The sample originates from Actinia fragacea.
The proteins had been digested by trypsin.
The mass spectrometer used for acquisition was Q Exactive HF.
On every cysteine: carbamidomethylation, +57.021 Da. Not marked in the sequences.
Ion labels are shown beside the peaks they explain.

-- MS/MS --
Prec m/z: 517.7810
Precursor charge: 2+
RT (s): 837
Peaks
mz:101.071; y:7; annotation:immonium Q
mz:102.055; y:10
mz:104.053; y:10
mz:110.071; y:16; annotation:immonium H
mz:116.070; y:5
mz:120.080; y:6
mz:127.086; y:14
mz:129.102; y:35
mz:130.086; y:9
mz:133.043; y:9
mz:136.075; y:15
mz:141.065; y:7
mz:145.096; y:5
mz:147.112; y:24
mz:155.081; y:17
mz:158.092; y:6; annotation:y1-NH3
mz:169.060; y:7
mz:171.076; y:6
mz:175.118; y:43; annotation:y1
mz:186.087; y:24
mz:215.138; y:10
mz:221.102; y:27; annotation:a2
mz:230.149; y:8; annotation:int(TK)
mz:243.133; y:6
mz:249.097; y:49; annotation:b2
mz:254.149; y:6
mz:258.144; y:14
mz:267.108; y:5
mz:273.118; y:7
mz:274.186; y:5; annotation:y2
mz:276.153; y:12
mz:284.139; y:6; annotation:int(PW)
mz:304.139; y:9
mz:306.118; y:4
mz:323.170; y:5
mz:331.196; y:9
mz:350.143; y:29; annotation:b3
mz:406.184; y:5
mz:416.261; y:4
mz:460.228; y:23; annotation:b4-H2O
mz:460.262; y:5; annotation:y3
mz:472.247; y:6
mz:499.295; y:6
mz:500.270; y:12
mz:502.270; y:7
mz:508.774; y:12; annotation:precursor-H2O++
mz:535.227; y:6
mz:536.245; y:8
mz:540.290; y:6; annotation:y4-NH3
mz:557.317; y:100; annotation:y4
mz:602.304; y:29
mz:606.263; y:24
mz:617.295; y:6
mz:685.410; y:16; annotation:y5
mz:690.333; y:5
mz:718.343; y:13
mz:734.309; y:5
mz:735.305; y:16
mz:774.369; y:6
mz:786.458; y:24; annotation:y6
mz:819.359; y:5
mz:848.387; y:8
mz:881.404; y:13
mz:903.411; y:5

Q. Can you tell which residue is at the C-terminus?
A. R (arginine).

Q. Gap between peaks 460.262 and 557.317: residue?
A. The peaks are 97.055 apart, matching proline (P) with residue mass 97.053.

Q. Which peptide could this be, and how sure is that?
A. [-17.0265]-QHTKPWVR 0.99

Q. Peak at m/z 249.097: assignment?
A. m/z 249.097 is due to b2, that is, the first 2 residues (QH), charge 1+.

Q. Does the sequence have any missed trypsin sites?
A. Count: 0.

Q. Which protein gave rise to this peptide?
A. Betaine--homocysteine S-methyltransferase 1-like (LOC116294619, A0A6P8HSE7, Actinia tenebrosa), residues 331 to 338.

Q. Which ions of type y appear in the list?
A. y1, y2, y3, y4, y5 and y6.